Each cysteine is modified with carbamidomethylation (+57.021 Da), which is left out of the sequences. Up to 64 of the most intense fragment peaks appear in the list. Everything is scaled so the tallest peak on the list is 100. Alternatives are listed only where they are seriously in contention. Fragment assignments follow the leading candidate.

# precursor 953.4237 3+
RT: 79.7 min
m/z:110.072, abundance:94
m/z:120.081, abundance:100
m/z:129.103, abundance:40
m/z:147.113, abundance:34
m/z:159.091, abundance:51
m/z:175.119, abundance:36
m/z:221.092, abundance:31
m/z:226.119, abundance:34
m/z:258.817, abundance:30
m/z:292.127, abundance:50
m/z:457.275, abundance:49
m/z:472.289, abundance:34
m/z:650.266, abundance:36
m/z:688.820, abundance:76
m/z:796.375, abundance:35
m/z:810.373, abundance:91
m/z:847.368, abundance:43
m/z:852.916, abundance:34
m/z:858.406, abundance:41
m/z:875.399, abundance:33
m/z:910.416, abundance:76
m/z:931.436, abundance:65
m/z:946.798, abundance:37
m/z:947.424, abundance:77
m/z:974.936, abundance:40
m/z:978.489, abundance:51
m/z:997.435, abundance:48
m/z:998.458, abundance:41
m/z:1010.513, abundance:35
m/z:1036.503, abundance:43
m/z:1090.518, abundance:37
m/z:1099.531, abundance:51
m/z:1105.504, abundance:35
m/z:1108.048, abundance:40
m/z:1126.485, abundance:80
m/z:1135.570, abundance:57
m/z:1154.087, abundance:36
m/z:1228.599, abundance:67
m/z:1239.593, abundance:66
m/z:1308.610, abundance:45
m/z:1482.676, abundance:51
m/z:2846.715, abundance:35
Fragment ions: 175.119 [y1 +R]; 650.266 [y5]; 910.416 [y7 +FI]; 997.435 [y8 +S]; 1126.485 [y9 +E]; 1239.593 [y10 +L]; 688.820 [y11++ +H]; 847.368 [y14++ +AMD]; 1482.676 [b12]; 810.373 [b13++ +H]; 931.436 [b15++ +LE]; 974.936 [b16++ +S]; 858.406 [b14-NH3++]; 947.424 [p-H2O+++]; 110.072 [imm. H]; 120.081 [imm. F]
Possible sequences: {"ERDLFFELDAMDHLESFIAECDR": "probable"}
Molecular formula: C124H184N32O42S2
Share of listed intensity explained: 49%
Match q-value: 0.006
Protein match: Putative RNA-binding protein Luc7-like 1 (LUC7L, Q9NQ29)
Neutral mass: 2857.249 Da

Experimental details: Species sampled: Homo sapiens. Proteins were proteolysed with trypsin. Instrument and fragmentation method: Q Exactive Plus, HCD.